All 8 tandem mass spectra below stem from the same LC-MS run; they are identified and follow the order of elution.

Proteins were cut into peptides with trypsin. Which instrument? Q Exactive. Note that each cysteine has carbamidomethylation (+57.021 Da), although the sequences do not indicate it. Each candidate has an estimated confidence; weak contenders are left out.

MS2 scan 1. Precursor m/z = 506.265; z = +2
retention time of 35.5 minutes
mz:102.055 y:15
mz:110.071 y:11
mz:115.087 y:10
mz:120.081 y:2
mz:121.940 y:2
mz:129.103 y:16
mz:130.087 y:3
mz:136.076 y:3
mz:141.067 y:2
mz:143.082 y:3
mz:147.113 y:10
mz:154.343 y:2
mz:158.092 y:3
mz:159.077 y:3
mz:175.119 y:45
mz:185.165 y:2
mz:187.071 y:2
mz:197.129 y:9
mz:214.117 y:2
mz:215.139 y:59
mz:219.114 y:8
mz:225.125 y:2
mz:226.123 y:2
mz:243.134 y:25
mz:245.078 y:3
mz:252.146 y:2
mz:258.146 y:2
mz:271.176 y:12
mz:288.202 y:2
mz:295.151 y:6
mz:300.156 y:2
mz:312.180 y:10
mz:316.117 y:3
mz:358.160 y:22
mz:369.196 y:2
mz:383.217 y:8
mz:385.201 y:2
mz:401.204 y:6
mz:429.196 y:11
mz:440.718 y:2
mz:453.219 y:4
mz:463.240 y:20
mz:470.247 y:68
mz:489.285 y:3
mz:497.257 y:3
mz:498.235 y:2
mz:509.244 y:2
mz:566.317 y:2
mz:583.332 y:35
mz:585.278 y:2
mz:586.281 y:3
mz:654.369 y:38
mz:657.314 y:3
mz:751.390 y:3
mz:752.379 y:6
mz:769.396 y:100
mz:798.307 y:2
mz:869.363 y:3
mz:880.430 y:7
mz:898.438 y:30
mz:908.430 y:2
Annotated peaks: 175.119: y1 +R, 312.180: y2 +H, 383.217: y3 +A, 470.247: y4 +S, 583.332: y5 +I, 654.369: y6 +A, 769.396: y7 +D, 385.201: y7²⁺, 898.438: y8 +E, 243.134: b2 +LE, 358.160: b3 +D, 429.196: b4 +A, 158.092: y1-NH3, 295.151: y2-NH3, 453.219: y4-NH3, 751.390: y7-H2O, 880.430: y8-H2O, 440.718: y8-H2O²⁺, 225.125: b2-H2O, 215.139: a2, 401.204: a4, 497.257: p-H2O²⁺, 141.067: internal SA-H2O, 159.077: internal SA, 187.071: internal DA, 245.078: internal ED, 300.156: internal DAI, 316.117: internal EDA, 102.055: E immonium, 110.071: H immonium
Potential peptides: {"LEDAISAHR": "very strong, 99%"}
PTMs: none
Molecular formula: C42H70N14O15
Monoisotopic mass: 1010.5145 Da
Matched intensity: 79%
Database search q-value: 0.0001

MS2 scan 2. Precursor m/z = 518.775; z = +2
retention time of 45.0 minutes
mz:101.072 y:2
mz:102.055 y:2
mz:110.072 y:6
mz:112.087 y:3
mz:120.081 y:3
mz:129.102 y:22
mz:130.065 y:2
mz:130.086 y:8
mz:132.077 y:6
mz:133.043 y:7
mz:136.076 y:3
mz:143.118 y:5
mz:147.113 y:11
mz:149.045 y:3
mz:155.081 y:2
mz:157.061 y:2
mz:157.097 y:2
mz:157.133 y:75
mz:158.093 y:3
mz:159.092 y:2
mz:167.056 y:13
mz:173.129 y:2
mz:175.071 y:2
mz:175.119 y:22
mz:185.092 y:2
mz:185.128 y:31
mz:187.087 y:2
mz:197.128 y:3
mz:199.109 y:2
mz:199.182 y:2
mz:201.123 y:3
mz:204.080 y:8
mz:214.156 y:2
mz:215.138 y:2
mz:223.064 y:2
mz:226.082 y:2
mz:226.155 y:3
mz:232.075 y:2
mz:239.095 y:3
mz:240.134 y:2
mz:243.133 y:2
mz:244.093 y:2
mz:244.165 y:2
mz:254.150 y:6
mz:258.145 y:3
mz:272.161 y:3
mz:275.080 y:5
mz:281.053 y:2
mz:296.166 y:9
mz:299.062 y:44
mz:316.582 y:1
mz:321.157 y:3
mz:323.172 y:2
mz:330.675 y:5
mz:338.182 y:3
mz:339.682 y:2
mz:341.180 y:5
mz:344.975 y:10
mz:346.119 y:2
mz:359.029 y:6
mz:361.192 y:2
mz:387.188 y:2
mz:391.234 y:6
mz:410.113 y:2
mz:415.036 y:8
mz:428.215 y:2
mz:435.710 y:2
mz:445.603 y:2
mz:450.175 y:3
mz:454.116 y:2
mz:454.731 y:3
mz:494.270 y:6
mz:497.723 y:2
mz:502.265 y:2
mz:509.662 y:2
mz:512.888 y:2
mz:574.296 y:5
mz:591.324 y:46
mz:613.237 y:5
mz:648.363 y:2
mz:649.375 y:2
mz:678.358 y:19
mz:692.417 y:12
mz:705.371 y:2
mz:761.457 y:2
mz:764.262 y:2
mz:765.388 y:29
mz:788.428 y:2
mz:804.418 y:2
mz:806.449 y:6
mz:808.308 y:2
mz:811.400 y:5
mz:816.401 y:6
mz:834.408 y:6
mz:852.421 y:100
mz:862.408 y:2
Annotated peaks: 175.119: y1 +R, 338.182: y2 +Y, 494.270: y4 +GV, 591.324: y5 +P, 296.166: y5²⁺, 678.358: y6 +S, 339.682: y6²⁺, 765.388: y7 +S, 852.421: y8 +S, 185.128: b2 +AL, 272.161: b3 +S, 158.093: y1-NH3, 321.157: y2-NH3, 574.296: y5-NH3, 330.675: y6-H2O²⁺, 834.408: y8-H2O, 254.150: b3-H2O, 341.180: b4-H2O, 428.215: b5-H2O, 157.133: a2, 244.165: a3, 129.102: internal GV-CO, 155.081: internal PG, 157.061: internal SS-H2O, 157.097: internal GV, 173.129: internal LS-CO, 175.071: internal SS, 185.092: internal SP, 201.123: internal LS, 112.087: R-NH3 immonium, 136.076: Y immonium
Potential peptides: {"ALSSSPGVYR": "very strong, 99%"}
PTMs: none
Molecular formula: C45H73N13O15
Monoisotopic mass: 1035.5349 Da
Matched intensity: 61%
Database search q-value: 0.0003

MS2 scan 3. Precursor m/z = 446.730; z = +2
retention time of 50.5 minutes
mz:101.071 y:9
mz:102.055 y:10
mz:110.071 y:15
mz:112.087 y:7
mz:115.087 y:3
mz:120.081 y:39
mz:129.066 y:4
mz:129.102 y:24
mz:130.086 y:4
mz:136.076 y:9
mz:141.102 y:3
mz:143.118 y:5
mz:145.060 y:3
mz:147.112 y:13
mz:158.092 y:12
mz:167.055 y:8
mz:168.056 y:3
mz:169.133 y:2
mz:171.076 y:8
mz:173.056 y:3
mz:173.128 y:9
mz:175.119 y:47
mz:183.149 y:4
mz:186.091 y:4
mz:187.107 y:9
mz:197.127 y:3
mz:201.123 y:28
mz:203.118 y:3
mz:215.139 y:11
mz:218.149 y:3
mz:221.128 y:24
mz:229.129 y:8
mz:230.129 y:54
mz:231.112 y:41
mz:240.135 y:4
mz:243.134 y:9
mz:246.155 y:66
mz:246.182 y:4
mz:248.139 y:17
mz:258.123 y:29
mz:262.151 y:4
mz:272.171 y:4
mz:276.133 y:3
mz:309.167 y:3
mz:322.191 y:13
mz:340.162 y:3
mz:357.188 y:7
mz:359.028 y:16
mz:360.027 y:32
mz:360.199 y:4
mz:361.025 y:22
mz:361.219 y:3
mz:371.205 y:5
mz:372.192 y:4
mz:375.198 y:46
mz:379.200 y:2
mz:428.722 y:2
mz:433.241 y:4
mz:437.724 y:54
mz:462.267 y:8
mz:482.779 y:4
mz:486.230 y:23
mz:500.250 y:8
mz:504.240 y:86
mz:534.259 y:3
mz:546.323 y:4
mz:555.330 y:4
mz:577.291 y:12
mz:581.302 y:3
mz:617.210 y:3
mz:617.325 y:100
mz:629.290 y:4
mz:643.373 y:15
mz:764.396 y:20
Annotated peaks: 175.119: y1 +R, 246.155: y2 +A, 375.198: y3 +E, 504.240: y4 +E, 617.325: y5 +L, 309.167: y5²⁺, 764.396: y6 +F, 276.133: b2 +QF, 158.092: y1-NH3, 229.129: y2-NH3, 357.188: y3-H2O, 486.230: y4-H2O, 258.123: b2-H2O, 371.205: b3-H2O, 372.192: b3-NH3, 500.250: b4-H2O, 629.290: b5-H2O, 101.071: a1, 248.139: a2, 361.219: a3, 437.724: p-H2O²⁺, 215.139: internal LE-CO, 243.134: internal LE, 102.055: E immonium, 112.087: R-NH3 immonium, 120.081: F immonium
Potential peptides: {"QFLEEAR": "very strong, 99%"}
PTMs: none
Molecular formula: C39H61N11O13
Monoisotopic mass: 891.4450 Da
Matched intensity: 58%
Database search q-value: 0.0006

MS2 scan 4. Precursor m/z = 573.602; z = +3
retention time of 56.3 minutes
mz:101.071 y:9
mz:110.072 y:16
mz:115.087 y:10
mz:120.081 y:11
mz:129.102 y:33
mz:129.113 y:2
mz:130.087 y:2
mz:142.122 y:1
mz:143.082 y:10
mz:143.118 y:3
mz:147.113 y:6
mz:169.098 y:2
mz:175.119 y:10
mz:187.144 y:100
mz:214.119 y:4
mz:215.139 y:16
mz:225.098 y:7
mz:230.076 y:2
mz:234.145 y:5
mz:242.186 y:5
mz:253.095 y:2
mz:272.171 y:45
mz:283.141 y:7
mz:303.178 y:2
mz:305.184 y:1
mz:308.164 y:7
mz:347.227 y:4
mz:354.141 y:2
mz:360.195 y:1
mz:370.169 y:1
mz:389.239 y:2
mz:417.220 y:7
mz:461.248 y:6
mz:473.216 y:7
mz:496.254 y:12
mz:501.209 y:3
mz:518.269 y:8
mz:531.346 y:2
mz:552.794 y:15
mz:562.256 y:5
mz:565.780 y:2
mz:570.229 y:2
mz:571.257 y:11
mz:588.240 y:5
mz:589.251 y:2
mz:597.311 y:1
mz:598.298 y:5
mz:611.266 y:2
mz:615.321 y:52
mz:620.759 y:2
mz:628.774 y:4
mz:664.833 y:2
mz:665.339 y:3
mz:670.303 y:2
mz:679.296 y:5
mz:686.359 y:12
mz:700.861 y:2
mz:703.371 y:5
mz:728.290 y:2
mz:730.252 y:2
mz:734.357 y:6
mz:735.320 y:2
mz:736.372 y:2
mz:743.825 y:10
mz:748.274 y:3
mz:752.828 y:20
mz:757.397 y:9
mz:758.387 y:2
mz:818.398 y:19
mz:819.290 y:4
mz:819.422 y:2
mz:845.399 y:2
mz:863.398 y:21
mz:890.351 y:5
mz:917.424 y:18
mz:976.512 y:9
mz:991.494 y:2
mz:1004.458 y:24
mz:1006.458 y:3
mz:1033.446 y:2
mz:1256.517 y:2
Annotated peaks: 175.119: y1 +R, 303.178: y3 +GA, 417.220: y4 +N, 518.269: y5 +T, 615.321: y6 +P, 308.164: y6²⁺, 686.359: y7 +A, 757.397: y8 +A, 917.424: y9 +C, 1004.458: y10 +S, 571.257: y11²⁺ +H, 628.774: y12²⁺ +D, 679.296: y13²⁺ +T, 752.828: y14²⁺ +F, 215.139: b2 +TL, 1033.446: b9, 597.311: y6-H2O, 598.298: y6-NH3, 562.256: y11-H2O²⁺, 743.825: y14-H2O²⁺, 187.144: a2, 115.087: internal AA-CO, 143.082: internal AA, 169.098: internal AP, 225.098: internal HS, 253.095: internal DH, 354.141: internal TDH, 501.209: internal FTDH, 110.072: H immonium, 120.081: F immonium, 129.113: R immonium
Potential peptides: {"TLFTDHSCAAPTNGAR": "very strong, 99%"}
PTMs: only the fixed ones
Molecular formula: C71H111N23O25S
Monoisotopic mass: 1717.7842 Da
Matched intensity: 58%
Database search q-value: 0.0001

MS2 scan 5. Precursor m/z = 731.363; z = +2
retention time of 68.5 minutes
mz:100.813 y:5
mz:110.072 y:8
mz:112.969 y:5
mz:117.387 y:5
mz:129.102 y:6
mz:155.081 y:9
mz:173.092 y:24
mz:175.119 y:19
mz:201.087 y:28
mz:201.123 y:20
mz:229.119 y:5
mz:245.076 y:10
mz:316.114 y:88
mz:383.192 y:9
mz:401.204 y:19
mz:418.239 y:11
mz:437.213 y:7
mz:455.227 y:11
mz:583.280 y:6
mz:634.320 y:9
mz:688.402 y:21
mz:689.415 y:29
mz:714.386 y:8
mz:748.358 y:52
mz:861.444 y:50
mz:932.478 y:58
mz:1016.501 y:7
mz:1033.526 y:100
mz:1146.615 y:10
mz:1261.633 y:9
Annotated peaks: 175.119: y1 +R, 861.444: y8, 932.478: y9 +A, 1033.526: y10 +T, 1146.615: y11 +I, 1261.633: y12 +D, 201.087: b2 +AE, 316.114: b3 +D, 1016.501: y10-NH3, 583.280: b6-H2O, 173.092: a2, 201.123: internal DI-CO, 229.119: internal DI, 245.076: internal ED, 401.204: internal DITA
Potential peptides: {"AEDITAVNSESAVR": "strong, 90%"}
PTMs: none
Molecular formula: C59H100N18O25
Monoisotopic mass: 1460.7107 Da
Matched intensity: 70%
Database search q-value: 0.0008

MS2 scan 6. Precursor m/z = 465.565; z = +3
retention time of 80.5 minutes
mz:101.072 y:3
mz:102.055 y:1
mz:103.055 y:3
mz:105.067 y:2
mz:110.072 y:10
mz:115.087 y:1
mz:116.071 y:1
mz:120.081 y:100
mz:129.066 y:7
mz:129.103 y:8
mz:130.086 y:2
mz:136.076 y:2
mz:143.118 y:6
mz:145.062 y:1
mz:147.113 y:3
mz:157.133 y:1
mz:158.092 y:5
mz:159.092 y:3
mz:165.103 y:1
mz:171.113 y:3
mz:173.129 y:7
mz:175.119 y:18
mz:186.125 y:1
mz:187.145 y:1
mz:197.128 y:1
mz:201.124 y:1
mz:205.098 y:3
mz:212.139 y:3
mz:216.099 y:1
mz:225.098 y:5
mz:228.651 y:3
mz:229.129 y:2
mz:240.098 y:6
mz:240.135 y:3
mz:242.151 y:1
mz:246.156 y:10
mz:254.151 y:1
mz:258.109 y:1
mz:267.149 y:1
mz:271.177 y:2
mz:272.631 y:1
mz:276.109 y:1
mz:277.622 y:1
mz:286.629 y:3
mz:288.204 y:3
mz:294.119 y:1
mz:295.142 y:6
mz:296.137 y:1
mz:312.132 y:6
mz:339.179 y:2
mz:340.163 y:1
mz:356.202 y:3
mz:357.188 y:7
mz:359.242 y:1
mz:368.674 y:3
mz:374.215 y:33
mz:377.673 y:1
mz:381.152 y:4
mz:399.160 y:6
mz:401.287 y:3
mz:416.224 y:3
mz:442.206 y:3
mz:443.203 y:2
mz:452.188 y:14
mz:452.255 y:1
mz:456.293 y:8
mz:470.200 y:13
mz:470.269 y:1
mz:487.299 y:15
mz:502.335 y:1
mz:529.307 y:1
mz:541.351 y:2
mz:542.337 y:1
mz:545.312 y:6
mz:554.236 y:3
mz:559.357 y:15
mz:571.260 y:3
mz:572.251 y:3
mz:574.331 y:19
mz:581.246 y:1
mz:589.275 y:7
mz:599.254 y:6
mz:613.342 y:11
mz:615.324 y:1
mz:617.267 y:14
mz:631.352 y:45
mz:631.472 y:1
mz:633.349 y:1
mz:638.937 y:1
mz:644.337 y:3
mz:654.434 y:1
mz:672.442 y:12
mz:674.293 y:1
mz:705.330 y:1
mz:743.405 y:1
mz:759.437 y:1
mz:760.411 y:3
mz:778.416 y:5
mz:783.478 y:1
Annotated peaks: 175.119: y1 +R, 631.352: y6, 778.416: y7 +F, 312.132: b3 +SSH, 399.160: b4 +S, 470.200: b5 +A, 617.267: b6 +F, 158.092: y1-NH3, 613.342: y6-H2O, 760.411: y7-H2O, 294.119: b3-H2O, 381.152: b4-H2O, 452.188: b5-H2O, 599.254: b6-H2O, 442.206: a5, 589.275: a6, 173.129: internal SL-CO, 201.124: internal SL, 225.098: internal SH, 242.151: internal LQ, 267.149: internal FF-CO, 295.142: internal FF, 296.137: internal HSA, 443.203: internal HSAF, 101.072: Q immonium, 110.072: H immonium, 120.081: F immonium
Potential peptides: {"SSHSAFFASLQGR": "very strong, 98%"}
PTMs: none
Molecular formula: C61H91N19O19
Monoisotopic mass: 1393.6739 Da
Matched intensity: 53%
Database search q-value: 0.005

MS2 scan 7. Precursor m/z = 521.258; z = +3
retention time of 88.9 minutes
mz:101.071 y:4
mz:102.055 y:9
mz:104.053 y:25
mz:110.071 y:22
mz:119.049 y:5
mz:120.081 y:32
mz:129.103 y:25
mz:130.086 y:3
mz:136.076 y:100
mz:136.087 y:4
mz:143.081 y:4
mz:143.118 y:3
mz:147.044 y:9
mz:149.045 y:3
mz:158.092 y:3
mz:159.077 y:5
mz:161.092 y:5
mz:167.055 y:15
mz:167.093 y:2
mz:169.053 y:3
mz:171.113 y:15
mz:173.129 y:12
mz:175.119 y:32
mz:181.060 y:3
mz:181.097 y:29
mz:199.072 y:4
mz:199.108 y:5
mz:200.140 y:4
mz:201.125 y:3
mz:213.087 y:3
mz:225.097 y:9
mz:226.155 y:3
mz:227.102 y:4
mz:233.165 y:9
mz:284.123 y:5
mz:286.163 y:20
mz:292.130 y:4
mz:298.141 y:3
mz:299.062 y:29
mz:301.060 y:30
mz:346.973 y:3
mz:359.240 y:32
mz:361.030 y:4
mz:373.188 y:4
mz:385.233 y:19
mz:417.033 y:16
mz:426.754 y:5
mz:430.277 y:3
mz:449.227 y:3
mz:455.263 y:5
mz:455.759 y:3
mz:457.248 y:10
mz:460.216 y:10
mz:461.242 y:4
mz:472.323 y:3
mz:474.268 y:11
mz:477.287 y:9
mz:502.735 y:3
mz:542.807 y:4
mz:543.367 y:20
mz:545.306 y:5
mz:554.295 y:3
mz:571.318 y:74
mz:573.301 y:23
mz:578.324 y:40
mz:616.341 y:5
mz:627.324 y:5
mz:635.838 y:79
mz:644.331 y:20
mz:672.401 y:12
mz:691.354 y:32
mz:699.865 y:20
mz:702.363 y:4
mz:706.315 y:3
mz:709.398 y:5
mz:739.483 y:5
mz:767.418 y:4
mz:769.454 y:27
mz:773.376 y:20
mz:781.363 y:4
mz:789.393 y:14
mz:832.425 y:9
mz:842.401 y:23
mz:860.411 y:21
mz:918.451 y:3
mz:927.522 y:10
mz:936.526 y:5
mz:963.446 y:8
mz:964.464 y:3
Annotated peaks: 175.119: y1 +R, 359.240: y3 +AL, 474.268: y4 +D, 571.318: y5 +P, 286.163: y5²⁺, 702.363: y6 +M, 789.393: y7 +S, 918.451: y8 +E, 373.188: b3 +RTD, 460.216: b4 +S, 573.301: b5 +I, 644.331: b6 +A, 773.376: b7 +E, 860.411: b8 +S, 158.092: y1-NH3, 457.248: y4-NH3, 554.295: y5-NH3, 842.401: b8-H2O, 545.306: a5, 616.341: a6, 284.123: internal PDA, 102.055: E immonium, 104.053: M immonium
Potential peptides: {"RTDSIAESMPDALR": "very strong, 99%"}
PTMs: none
Molecular formula: C63H108N20O24S
Monoisotopic mass: 1560.7566 Da
Matched intensity: 32%
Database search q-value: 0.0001

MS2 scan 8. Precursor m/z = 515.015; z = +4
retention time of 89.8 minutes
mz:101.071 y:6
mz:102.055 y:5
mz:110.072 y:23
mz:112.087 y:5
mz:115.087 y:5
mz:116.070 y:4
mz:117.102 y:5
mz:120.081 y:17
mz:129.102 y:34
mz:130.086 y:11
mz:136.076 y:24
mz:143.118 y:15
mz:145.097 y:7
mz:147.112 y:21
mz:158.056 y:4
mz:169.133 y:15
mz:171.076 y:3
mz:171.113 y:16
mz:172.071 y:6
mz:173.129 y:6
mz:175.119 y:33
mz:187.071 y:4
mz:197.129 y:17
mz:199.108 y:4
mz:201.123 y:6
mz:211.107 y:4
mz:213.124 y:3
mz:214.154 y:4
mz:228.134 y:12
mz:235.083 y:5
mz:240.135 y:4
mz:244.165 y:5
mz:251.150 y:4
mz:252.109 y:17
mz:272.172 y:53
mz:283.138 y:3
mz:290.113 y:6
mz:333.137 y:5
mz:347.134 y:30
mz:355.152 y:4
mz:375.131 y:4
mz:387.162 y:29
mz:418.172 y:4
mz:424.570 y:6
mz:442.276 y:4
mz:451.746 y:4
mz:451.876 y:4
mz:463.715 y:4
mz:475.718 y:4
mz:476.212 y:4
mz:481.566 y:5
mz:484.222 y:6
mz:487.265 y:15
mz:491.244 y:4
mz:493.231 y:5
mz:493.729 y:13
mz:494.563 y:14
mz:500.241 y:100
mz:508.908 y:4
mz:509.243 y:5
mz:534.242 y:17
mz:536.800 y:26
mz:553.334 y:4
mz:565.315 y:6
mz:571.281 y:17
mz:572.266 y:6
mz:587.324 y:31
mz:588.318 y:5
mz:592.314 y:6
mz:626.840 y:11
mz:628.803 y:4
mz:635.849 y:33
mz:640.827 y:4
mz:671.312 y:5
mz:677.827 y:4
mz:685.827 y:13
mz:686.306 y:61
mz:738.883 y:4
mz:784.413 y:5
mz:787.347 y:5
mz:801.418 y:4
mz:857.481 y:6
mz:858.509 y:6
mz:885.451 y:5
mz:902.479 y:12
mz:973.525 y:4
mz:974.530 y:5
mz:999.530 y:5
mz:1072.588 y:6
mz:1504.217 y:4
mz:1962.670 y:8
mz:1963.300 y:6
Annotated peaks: 175.119: y1 +R, 272.172: y2 +P, 902.479: y7, 451.746: y7²⁺, 973.525: y8 +A, 487.265: y8²⁺, 1072.588: y9 +V, 536.800: y9²⁺, 587.324: y10²⁺ +T, 635.849: y11²⁺ +P, 387.162: b3 +RDD, 500.241: b4 +I, 571.281: b5 +A, 686.306: b6 +D, 787.347: b7 +T, 493.231: b9²⁺ +PT, 628.803: b12²⁺ +VAT, 784.413: y6-NH3, 885.451: y7-NH3, 626.840: y11-H2O²⁺, 484.222: b9-H2O²⁺, 143.118: internal VA-CO, 171.113: internal VA, 173.129: internal TV-CO, 187.071: internal AD, 199.108: internal TP, 201.123: internal TV, 102.055: E immonium, 112.087: R-NH3 immonium, 120.081: F immonium, 974.530: y8 13C
Potential peptides: {"RDDIADTPTVATPFREPR": "very strong, 99%"}
PTMs: none
Molecular formula: C88H141N27O30
Monoisotopic mass: 2056.0338 Da
Matched intensity: 53%
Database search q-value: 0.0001